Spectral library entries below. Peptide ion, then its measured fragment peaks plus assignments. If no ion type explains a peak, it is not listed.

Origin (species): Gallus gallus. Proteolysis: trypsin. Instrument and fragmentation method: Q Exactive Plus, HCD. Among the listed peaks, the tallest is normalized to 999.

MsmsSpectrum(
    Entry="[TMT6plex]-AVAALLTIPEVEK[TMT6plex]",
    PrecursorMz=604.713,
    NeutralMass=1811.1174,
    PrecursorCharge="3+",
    mass_to_charge=[199.106, 227.101, 230.169, 301.206, 310.211, 326.169, 328.220, 376.273, 400.274, 415.743, 471.311, 505.315, 542.348, 655.431, 715.411, 733.430, 768.513, 830.478, 851.550, 869.560],
    intensity=[247, 377, 378, 97, 68, 126, 92, 632, 132, 227, 172, 488, 874, 919, 65, 267, 319, 999, 724, 272],
    label=["internal PE-CO", "internal PE", "whole tag", "b1", "internal LLT-H2O", "internal PEV", "internal LLT", "y1", "b2", "y5^2", "b3", "y2", "b4", "b5", "y4-H2O", "y4", "b6", "y5", "b7-H2O", "b7"]
)
Est. probability: 0.99

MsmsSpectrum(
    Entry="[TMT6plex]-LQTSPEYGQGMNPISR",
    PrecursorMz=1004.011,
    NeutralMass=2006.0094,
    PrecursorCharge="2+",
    mass_to_charge=[158.093, 175.119, 211.144, 230.170, 262.152, 315.258, 343.255, 443.317, 455.259, 471.313, 472.288, 544.368, 572.358, 586.331, 631.400, 659.394, 885.481, 959.478, 995.008, 995.487, 1048.548, 1122.532, 1233.619, 1348.631, 1421.676, 1435.650, 1518.700, 1536.707, 1647.751, 1664.767],
    intensity=[92, 275, 79, 999, 83, 305, 542, 87, 128, 507, 276, 91, 424, 76, 89, 519, 188, 270, 428, 328, 109, 297, 164, 716, 93, 202, 86, 398, 93, 296],
    label=["y1-NH3", "y1", "internal PI", "whole tag", "y2", "a1", "b1", "a2", "y4-NH3", "b2", "y4", "a3", "b3", "y5", "a4", "b4", "b6", "y9", "precursor-H2O^2", "precursor-NH3^2", "b7", "y10", "b9", "y12", "b11", "y13", "b12-NH3", "y14", "y15-NH3", "y15"]
)
Est. probability: 0.99

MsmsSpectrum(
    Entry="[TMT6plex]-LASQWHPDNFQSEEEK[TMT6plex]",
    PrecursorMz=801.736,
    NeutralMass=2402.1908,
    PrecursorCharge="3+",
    mass_to_charge=[101.071, 110.072, 120.081, 159.091, 230.170, 315.258, 327.129, 343.254, 376.276, 414.289, 474.196, 476.766, 501.320, 505.320, 582.803, 601.384, 611.370, 629.382, 634.356, 639.826, 726.343, 763.399, 777.382, 787.464, 796.058, 815.457, 850.430, 952.519, 961.467, 978.496, 1239.594, 1451.678],
    intensity=[101, 999, 106, 313, 951, 245, 223, 449, 294, 301, 135, 148, 111, 159, 168, 132, 95, 677, 200, 118, 116, 198, 97, 250, 156, 708, 436, 484, 134, 176, 167, 326],
    label=["imm. Q", "imm. H", "imm. F", "imm. W", "whole tag", "a1", "internal PDN", "b1", "y1", "b2", "internal PDNF", "b6^2", "b3", "y2", "b8^2", "a4", "b4-H2O", "b4", "y3", "b9^2", "y10^2", "y4", "b11^2", "a5", "precursor-NH3^3", "b5", "y5", "b6", "y6-NH3", "y6", "y8", "y10"]
)
Est. probability: 0.99

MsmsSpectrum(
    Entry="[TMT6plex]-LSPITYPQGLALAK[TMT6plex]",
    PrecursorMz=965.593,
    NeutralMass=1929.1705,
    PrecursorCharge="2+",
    mass_to_charge=[183.149, 211.144, 226.118, 230.169, 283.139, 294.180, 312.190, 315.258, 343.253, 376.274, 396.221, 399.223, 402.290, 412.274, 430.284, 447.311, 467.259, 509.328, 513.826, 527.333, 560.394, 580.343, 612.425, 631.431, 640.420, 713.471, 723.457, 741.467, 744.513, 801.537, 876.534, 886.521, 904.529, 929.595, 956.583, 1026.646, 1129.641, 1186.655, 1189.710, 1290.754, 1299.746, 1370.785, 1483.854, 1500.889, 1501.894, 1587.927],
    intensity=[44, 40, 91, 933, 88, 45, 53, 301, 578, 450, 61, 38, 149, 61, 810, 359, 78, 39, 69, 43, 265, 51, 167, 256, 326, 81, 122, 482, 63, 228, 197, 152, 435, 56, 45, 999, 43, 45, 174, 157, 55, 77, 51, 163, 189, 87],
    label=["internal PI-CO", "internal PI", "internal PQ", "whole tag", "internal PQG", "internal PIT-H2O", "internal PIT", "a1", "b1", "y1", "internal PQGL", "internal SPIT", "a2", "b2-H2O", "b2", "y2", "internal PQGLA", "b3-H2O", "y8^2", "b3", "y3", "internal PQGLAL", "a4", "y4", "b4", "a5", "b5-H2O", "b5", "y5", "y6", "a6", "b6-H2O", "b6", "y7", "precursor-H2O^2", "y8", "b8", "b9", "y9", "y10", "b10", "b11", "b12", "y12", "y12+i", "y13"]
)
Est. probability: 0.99

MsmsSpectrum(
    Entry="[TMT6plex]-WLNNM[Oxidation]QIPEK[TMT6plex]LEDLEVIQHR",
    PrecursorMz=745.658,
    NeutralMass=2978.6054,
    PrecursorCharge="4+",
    mass_to_charge=[101.071, 110.071, 159.091, 175.118, 230.170, 416.246, 529.327, 553.327, 612.338, 643.372, 652.383, 757.415, 894.504, 904.448, 909.493, 918.011, 974.555, 1009.540, 1032.500, 1138.582],
    intensity=[110, 202, 100, 237, 472, 95, 112, 78, 67, 147, 112, 257, 143, 140, 110, 999, 94, 87, 146, 71],
    label=["imm. Q", "imm. H", "imm. W", "y1", "whole tag", "b1", "b2", "y4", "y13^3", "b3", "y5", "b4", "y7", "b5", "y13-NH3^2", "y13^2", "y14^2", "y8", "b6", "y9"]
)
Est. probability: 0.99

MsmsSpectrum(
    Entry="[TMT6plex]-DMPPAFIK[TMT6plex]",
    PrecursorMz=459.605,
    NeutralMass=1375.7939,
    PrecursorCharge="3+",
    mass_to_charge=[104.053, 120.081, 230.170, 345.196, 359.248, 376.275, 413.217, 448.243, 476.236, 489.359, 573.291, 636.425, 670.344, 707.461, 713.383, 741.377, 804.512, 860.450, 888.440],
    intensity=[44, 999, 325, 262, 20, 844, 19, 181, 812, 373, 102, 177, 28, 75, 129, 232, 34, 32, 39],
    label=["imm. M", "imm. F", "whole tag", "b1", "y1-NH3", "y1", "internal PPAF", "a2", "b2", "y2", "b3", "y3", "b4", "y4", "a5", "b5", "y5", "a6", "b6"]
)
Est. probability: 0.99